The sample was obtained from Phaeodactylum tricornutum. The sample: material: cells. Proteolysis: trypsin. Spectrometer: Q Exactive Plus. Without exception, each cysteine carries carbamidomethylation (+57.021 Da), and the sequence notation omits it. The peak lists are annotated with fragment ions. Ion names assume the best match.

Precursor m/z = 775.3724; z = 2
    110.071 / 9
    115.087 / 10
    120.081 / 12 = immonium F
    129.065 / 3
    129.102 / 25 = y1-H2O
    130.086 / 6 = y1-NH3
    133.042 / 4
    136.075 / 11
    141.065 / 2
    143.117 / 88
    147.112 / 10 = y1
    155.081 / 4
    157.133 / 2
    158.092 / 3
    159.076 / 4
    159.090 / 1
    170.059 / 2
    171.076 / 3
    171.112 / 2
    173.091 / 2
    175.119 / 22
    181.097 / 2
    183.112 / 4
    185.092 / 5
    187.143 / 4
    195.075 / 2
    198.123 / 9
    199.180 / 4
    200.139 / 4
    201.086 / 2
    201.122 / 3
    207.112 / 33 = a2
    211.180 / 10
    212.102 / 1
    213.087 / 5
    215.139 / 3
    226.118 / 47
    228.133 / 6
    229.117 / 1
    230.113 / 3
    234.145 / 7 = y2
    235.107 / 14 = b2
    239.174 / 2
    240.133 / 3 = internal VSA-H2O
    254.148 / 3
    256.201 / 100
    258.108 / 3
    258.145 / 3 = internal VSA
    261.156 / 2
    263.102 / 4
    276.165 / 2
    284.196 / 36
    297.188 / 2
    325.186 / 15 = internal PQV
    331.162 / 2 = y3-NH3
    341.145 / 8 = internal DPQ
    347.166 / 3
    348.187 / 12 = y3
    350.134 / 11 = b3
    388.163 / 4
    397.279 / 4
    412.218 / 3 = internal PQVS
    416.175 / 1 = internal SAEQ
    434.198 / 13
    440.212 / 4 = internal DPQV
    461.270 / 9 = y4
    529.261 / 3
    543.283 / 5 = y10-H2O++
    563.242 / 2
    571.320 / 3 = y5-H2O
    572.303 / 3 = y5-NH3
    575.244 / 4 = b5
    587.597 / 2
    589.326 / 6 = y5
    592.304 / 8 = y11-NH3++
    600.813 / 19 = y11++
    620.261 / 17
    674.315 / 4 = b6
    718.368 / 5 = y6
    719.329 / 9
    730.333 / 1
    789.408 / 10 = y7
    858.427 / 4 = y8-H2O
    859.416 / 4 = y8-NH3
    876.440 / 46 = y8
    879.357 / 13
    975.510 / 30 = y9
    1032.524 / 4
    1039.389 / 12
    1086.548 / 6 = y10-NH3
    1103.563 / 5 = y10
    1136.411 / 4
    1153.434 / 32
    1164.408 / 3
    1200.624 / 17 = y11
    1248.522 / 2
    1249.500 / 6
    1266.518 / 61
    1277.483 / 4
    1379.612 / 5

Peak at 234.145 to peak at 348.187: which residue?
The step is 114.042; asparagine (N) has residue mass 114.043 and matches it.

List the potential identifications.
SFDPQVSAEQLNSK (0.90)